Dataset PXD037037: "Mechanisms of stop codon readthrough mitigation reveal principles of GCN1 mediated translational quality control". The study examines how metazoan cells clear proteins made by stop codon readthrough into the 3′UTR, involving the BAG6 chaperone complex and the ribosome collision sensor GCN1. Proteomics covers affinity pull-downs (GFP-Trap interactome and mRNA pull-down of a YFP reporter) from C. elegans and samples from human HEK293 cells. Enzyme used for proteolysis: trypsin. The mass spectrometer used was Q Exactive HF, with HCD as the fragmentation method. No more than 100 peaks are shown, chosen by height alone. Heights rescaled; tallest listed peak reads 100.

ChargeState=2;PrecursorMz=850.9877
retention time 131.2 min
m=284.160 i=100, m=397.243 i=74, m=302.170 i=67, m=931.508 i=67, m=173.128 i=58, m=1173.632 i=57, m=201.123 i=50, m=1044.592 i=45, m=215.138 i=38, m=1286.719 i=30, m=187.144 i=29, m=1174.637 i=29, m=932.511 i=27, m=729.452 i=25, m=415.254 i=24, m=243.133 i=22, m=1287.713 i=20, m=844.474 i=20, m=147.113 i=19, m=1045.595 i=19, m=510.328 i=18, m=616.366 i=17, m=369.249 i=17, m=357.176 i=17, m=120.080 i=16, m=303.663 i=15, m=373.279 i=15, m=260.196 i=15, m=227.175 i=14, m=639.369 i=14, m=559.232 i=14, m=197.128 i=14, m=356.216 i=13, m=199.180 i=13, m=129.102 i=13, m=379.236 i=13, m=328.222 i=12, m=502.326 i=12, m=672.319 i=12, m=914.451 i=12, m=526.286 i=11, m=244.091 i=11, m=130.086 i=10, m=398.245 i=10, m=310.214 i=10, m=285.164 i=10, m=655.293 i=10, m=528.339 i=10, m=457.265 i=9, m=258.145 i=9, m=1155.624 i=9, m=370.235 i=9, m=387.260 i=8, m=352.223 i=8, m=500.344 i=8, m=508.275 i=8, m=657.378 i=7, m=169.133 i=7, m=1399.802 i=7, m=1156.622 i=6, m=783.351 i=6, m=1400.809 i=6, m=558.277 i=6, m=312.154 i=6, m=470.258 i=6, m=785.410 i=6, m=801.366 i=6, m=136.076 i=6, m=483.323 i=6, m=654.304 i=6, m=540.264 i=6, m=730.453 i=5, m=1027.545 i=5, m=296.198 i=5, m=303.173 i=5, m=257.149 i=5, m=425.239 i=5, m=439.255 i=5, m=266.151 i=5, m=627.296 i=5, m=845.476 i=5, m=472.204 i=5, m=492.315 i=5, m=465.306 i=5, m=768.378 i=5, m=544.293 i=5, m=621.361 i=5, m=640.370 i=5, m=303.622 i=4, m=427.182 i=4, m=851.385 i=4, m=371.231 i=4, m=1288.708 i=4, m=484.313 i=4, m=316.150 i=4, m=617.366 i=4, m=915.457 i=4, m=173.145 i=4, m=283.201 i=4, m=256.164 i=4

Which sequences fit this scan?
SLTLLEISDLNELLK - 99%

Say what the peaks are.
129.102 is y1-H2O, 130.086 is y1-NH3, 147.113 is y1, 173.128 is a2, 187.144 is internal LT-CO, 197.128 is internal LT-H2O, 199.180 is internal LL-CO, 201.123 is b2, 215.138 is internal LT, 227.175 is internal LL, 243.133 is internal LE, 244.091 is internal NE, 260.196 is y2, 284.160 is b3-H2O, 285.164 is b3-H2O M+1, 302.170 is b3, 303.173 is b3 M+1, 310.214 is internal LTL-H2O, 316.150 is internal ISD, 328.222 is internal LTL, 356.216 is internal LLE, 357.176 is internal LNE, 373.279 is y3, 387.260 is a4, 397.243 is b4-H2O, 398.245 is b4-H2O M+1, 415.254 is b4, 457.265 is internal TLLE, 470.258 is internal LNEL, 472.204 is internal DLNE, 484.313 is y4-H2O, 500.344 is a5, 502.326 is y4, 510.328 is b5-H2O, 528.339 is b5, 616.366 is y5, 617.366 is y5 M+1, 639.369 is b6-H2O, 640.370 is b6-H2O M+1, 657.378 is b6, 729.452 is y6, 730.453 is y6 M+1, 844.474 is y7, 845.476 is y7 M+1, 931.508 is y8, 932.511 is y8 M+1, 1044.592 is y9, 1045.595 is y9 M+1, 1155.624 is y10-H2O, 1156.622 is y10-H2O M+1, 1173.632 is y10, 1174.637 is y10 M+1, 1286.719 is y11, 1287.713 is y11 M+1, 1288.708 is y11 M+2, 1399.802 is y12, 1400.809 is y12 M+1

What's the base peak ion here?
The peak at m/z 284.160 is assigned to b3-H2O, which represents the first 3 residues (SLT), charge 1+ after loss of water.

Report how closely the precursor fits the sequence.
The error is 0.0 ppm relative to the theoretical m/z of 850.9877.

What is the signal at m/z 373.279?
m/z 373.279, ion y3, the last 3 residues (LLK), charge 1+.